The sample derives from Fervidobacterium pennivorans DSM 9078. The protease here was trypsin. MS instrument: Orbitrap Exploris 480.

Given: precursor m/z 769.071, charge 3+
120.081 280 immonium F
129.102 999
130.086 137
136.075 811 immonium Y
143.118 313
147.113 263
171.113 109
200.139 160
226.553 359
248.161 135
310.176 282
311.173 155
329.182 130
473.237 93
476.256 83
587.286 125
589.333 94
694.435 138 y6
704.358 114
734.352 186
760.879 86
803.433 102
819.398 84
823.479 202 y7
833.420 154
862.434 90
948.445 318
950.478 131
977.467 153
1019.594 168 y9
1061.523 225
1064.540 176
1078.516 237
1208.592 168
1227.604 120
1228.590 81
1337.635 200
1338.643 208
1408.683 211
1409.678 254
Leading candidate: GGKFEVEYVYNPVEGIIVHR (confidence 60%); or something unlisted (confidence 40%)
Neutral mass: 2304.191 Da